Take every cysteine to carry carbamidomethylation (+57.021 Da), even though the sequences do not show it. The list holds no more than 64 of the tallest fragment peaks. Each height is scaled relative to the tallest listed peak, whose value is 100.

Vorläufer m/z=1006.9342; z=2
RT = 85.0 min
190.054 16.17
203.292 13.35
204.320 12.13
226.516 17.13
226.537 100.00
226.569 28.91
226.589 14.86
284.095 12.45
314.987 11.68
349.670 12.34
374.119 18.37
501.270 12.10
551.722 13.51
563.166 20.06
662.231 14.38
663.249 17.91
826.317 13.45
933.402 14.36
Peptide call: [Acetyl]-M[Oxidation]EDEVAALVIDNGSGM[Oxidation]CK (60%)
Fragment matches: [(190.054, "b1"), (563.166, "b4"), (662.231, "b5")]

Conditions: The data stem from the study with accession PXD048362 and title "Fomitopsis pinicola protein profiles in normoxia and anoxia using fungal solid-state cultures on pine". Sample source (organism): Fomitopsis pinicola. Enzyme used for proteolysis: trypsin. Instrument for these spectra: Orbitrap Exploris 480.